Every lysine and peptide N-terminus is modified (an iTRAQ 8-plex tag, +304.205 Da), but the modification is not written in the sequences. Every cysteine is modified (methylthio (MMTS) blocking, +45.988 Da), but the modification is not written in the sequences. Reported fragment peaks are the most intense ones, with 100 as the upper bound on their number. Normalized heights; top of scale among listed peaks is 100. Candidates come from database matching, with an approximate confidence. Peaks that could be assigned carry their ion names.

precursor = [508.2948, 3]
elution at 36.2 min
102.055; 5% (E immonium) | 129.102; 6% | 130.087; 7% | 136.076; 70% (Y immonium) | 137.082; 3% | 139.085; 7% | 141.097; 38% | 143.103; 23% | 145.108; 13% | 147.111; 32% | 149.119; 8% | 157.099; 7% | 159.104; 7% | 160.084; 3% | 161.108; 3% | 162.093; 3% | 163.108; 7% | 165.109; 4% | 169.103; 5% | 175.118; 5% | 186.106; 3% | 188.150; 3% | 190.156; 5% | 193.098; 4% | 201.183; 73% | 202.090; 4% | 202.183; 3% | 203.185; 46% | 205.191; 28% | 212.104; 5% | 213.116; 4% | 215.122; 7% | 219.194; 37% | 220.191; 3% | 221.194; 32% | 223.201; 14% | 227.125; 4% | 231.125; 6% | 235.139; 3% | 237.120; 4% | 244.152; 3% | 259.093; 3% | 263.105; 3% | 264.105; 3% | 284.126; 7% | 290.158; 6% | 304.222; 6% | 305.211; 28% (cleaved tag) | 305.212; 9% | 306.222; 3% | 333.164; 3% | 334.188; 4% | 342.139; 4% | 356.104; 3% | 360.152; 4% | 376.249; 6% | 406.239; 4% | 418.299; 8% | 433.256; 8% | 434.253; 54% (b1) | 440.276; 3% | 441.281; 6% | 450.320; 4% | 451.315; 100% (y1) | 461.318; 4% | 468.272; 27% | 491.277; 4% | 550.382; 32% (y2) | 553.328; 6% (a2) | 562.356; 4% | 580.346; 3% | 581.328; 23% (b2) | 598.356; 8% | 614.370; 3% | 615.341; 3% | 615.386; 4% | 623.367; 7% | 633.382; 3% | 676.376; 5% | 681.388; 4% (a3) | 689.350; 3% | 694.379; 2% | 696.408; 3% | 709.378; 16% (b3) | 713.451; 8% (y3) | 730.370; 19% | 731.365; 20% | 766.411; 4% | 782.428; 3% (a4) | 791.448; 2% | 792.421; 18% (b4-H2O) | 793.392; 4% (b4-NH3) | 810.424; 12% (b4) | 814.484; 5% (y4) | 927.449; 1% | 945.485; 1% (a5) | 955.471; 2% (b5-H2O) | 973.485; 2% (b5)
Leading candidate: EFQTYVK, 99%
Modifications: only the fixed ones; Chemical formula: C57[13C]14H111N15[15N]2O19; Precursor error: -1.8 ppm; Share of listed intensity explained: 36%; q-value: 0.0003; Source protein: AP-3 complex subunit beta-1 (AP3B1, O00203); Protein positions: 408-414; Stretches of unproven order: none

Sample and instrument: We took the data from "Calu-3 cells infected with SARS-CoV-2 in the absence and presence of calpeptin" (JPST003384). organism=Homo sapiens. The sample: strain: Calu-3; material: cells. Cleaved with trypsin. Instrument = TripleTOF 5600.